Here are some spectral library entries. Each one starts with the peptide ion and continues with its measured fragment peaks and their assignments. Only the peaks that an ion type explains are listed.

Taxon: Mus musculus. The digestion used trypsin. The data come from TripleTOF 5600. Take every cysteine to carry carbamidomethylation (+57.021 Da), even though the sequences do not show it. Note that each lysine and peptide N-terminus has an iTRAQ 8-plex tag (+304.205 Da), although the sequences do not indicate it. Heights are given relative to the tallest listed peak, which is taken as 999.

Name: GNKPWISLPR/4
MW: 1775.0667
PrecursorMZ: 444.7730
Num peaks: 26
158.093 139 y1-NH3
159.092 351 Imm-W
173.129 133 int(IS-CO)
175.119 275 y1
201.125 62 int(IS)
255.146 748 y2-NH3
256.145 491 int(PW-CO)
272.174 449 y2
284.139 327 int(PW)
300.170 56 int(WI)
305.210 595 tag ion
362.231 433 b1
368.229 59 y3-NH3
369.193 62 int(WIS-H2O)
385.255 81 y3
387.205 76 int(WIS)
397.223 46 int(PWI)
448.276 130 a2
454.281 59 y4-H2O
472.287 999 y4
476.273 408 b2
585.371 838 y5
771.453 561 y6
868.504 339 y7
880.581 271 a3
908.573 359 b3
Estimated probability: 0.99

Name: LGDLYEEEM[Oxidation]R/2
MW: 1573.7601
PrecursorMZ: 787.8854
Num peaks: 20
158.094 29 y1-NH3
175.119 65 y1
258.157 114 y2-CH4SO
305.212 61 tag ion
322.153 37 y2
390.299 43 a1
418.296 227 b1
475.321 29 b2
516.243 74 y4-CH4SO
580.242 40 y4
590.341 217 b3
645.286 29 y5-CH4SO
703.431 71 b4
866.489 63 b5
985.426 53 y7
995.531 64 b6
1124.574 47 b7
1157.481 126 y9
1253.619 63 b8
1574.767 999 precursor
Estimated probability: 0.99

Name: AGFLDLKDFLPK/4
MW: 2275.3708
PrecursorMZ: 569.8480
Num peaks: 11
305.213 598 tag ion
376.246 332 b1
433.270 615 b2
451.315 957 y1
548.369 999 y2
552.337 192 a3
580.335 595 b3
661.415 264 int(DLK)
734.935 192 b8++
808.449 429 b5
808.484 330 b9++
Estimated probability: 0.99